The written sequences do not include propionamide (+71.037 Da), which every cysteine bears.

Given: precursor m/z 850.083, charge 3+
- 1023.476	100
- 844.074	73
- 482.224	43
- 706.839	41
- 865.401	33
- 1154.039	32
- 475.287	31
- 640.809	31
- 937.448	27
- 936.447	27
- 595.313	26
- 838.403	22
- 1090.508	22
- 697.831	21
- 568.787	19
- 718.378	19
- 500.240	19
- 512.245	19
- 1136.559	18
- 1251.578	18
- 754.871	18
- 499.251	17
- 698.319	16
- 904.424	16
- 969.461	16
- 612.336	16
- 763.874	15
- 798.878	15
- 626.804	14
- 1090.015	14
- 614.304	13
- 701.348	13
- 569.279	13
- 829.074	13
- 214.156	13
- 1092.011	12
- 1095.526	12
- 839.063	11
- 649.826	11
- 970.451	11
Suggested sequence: QLQELEDKQNADISAM[Oxidation]QDTINK, firm
Modified residues: oxidation on M16 | Formula: C104H174N30O42S | From protein: Neurofilament light polypeptide (NEFL, P07196) | Protein positions: 332-353 | Protein's organism: Homo sapiens | Order not shown by the fragments: Q1-L2, D7-A11, Q17-D18, T19-K22
Explained peaks:
a2 214.156
y4 475.287
b4-17 482.224
b4 499.251
y9^2+ 512.245
y10^2+ 568.787
b5-17 595.313
b5 612.336
b11-17^2+ 640.809
b12-18^2+ 697.831
b12-17^2+ 698.319
y6-17 701.348
b12^2+ 706.839
y6 718.378
b13-17^2+ 754.871
b7-18 838.403
prec-18^3+ 844.074
y7 865.401
y16^2+ 904.424
y8 936.447
y8 13C 937.448
y9 1023.476
y19^2+ 1090.015
y19^2+ 13C 1090.508
b9-17 1095.526
y10 1136.559
y20^2+ 1154.039
y11 1251.578

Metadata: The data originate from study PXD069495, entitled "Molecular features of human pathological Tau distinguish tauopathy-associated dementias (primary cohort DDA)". Species of origin: Homo sapiens. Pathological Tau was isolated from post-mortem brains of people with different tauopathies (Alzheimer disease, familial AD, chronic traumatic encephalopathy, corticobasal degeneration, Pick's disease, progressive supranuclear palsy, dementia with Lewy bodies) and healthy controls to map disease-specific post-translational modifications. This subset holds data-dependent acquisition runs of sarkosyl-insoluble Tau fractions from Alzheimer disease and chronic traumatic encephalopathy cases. The sample: material: cerebral cortex; clinical group: chronic traumatic encephalopathy; extract: sarkosyl-insoluble fraction. Peptides were produced with trypsin as the protease. Instrument for these spectra: timsTOF Pro.